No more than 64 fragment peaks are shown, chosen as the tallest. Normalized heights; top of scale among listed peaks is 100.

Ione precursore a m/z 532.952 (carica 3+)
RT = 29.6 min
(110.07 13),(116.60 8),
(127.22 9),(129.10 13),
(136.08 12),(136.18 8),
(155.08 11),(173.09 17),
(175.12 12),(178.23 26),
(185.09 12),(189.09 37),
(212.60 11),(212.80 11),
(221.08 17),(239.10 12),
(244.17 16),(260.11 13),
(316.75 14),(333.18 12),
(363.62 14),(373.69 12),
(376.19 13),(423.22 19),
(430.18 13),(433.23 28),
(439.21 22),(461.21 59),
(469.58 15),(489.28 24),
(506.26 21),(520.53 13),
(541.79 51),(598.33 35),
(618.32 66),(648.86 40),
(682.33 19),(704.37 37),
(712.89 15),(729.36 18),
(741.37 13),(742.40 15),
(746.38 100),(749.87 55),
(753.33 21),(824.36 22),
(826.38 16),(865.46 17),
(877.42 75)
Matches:
* ATQTIAAAQHATSTPK (0.90)
Modifications: none
Molecular formula: C67H113N21O24
Matched intensity: 24%
Cleavages seen: 7 of 15
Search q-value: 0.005
Precursor neutral mass: 1595.834 Da
Fragment matches:
244.17,y2
741.37,y7
506.26,y10^2+
541.79,y11^2+
598.33,y12^2+
648.86,y13^2+
712.89,y14^2+
173.09,b2
129.10,y1-18
704.37,y14-17^2+
155.08,b2-18
110.07,immonium H

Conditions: Digestion enzyme: trypsin. Which instrument and fragmentation? Orbitrap Fusion Lumos and HCD.